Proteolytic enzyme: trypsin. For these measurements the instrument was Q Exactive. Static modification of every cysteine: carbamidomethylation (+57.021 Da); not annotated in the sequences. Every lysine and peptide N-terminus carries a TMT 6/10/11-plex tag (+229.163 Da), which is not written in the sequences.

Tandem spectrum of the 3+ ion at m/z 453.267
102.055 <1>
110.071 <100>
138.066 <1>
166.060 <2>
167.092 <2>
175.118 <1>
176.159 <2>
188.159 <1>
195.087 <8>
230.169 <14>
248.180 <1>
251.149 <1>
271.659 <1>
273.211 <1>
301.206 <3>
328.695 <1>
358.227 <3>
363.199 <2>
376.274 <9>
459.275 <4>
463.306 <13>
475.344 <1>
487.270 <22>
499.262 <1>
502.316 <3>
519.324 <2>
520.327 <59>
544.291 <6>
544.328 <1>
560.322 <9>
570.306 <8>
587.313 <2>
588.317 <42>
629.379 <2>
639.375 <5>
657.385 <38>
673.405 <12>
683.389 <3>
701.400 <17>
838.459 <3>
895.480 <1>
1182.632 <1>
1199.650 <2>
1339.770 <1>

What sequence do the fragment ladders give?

Taking the precursor at m/z 453.267 with its charge of 3+, we get a neutral mass of 1356.779 Da.

y fragments, read from the C-terminus, starting with one water and one proton (19.018):
y1 376.274: +357.256 = K(+229.16)
y2 463.306: +87.032 = S
y3 520.327: +57.021 = G
y4 657.385: +137.058 = H
Intact peptide (MH+) less the final y ion: 700.40 = a gap of unknown composition

The b ions, taken from the N-terminus, build up from a proton (1.007):
b1 301.206: +300.199 = A with the terminal +229.16
b2 358.227: +57.021 = G
b3 487.270: +129.043 = E
b4 588.317: +101.047 = T
b5 701.400: +113.083 = L/I
b6 838.459: +137.059 = H
b7 895.480: +57.021 = G
Mass difference, last b ion to MH+ minus H2O: 444.30 = a gap that fits K(+229.16) + S (order open)

The matching sequence is AGETIHGSK, which has a calculated mass of 1356.777 Da. Caveat: nothing in these steps tells L from I.

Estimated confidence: confident, 99%
Annotation: immonium H = 110.071, y3 = 520.327, b4 = 588.317, y4 = 657.385, b3 = 487.270, b5 = 701.400, whole tag = 230.169, y2 = 463.306, a5 = 673.405, a4 = 560.322, y1 = 376.274, b4-18 = 570.306, internal HG = 195.087, y4-18 = 639.375, a3 = 459.275, b5-18 = 683.389, b2 = 358.227, b1 = 301.206, b6 = 838.459, y3-18 = 502.316, internal HG-28 = 167.092, b7 = 895.480, a1 = 273.211, immonium E = 102.055, internal IH = 251.149